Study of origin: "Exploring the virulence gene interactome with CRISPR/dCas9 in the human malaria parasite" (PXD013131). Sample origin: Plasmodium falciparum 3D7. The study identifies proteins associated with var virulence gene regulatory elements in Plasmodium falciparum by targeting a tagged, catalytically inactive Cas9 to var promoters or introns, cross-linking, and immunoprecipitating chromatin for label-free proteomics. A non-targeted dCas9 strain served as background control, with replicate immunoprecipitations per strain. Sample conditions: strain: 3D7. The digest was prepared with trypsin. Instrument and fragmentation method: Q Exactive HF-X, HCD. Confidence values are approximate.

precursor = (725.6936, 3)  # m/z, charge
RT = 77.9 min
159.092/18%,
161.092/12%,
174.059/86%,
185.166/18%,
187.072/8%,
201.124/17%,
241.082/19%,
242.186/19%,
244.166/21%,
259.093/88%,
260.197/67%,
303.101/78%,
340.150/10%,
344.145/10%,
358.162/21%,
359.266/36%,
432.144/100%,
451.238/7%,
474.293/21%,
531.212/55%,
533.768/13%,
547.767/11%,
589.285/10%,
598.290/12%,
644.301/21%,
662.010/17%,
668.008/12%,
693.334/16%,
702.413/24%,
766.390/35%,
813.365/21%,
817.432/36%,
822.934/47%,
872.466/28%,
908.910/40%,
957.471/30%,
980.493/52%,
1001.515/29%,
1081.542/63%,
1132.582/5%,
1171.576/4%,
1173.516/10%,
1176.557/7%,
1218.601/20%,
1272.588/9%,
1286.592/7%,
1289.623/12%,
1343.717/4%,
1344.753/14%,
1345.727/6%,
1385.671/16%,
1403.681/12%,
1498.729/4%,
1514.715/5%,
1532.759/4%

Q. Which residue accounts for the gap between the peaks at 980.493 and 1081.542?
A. The interval measures 101.049 and matches threonine (T), residue mass 101.048.

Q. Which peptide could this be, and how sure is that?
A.
  [Acetyl]-MEEVIKNAHTYDVEDVLK | very high

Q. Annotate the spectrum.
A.
- y2+ +LK, 260.197
- y3+ +V, 359.266
- y4+ +D, 474.293
- y7+ +DVE, 817.432
- y8+ +Y, 980.493
- y9+ +T, 1081.542
- y10+ +H, 1218.601
- y12+ +NA, 1403.681
- y13++ +K, 766.390
- y14++ +I, 822.934
- y15++ +V, 872.466
- y17++ +EE, 1001.515
- y17+++, 668.008
- b1+ +[Acetyl]-M, 174.059
- b2+ +E, 303.101
- b3+ +E, 432.144
- b4+ +V, 531.212
- b5+ +I, 644.301
- b8+ +KNA, 957.471
- b9++ +H, 547.767
- b10++ +T, 598.290
- b15++, 908.910
- y2-H2O+, 242.186
- y12-H2O+, 1385.671
- y12-H2O++, 693.334
- b10-H2O++, 589.285
- internal EE-H2O, 241.082
- internal EE, 259.093
- internal EEV-H2O, 340.150
- internal DVE, 344.145
- internal EEV, 358.162